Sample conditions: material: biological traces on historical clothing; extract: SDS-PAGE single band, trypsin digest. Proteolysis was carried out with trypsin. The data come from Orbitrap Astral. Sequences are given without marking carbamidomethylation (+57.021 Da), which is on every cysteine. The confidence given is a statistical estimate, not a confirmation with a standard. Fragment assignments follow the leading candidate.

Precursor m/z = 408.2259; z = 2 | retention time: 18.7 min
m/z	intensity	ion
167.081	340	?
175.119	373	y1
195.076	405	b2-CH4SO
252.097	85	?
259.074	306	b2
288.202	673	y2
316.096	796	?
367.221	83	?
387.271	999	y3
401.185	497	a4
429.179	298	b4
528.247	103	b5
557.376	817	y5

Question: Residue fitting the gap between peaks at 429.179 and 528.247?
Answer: Between the peaks lies a gap of 99.068, matching valine (V), for which the residue mass is 99.068.

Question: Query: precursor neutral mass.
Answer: Multiplying (m/z − 1.00728) by 2 gives a neutral mass of 814.437 Da.

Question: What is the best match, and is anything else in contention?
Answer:
- (pyro)-QM(ox)IGVIR [high]

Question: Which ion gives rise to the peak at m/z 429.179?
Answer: The ion b4 accounts for m/z 429.179: the first 4 residues (QMIG), charge 1+.

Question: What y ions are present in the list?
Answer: y1, y2, y3 and y5.

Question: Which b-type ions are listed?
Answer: b2, b4 and b5.

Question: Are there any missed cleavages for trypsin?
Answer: No missed cleavages.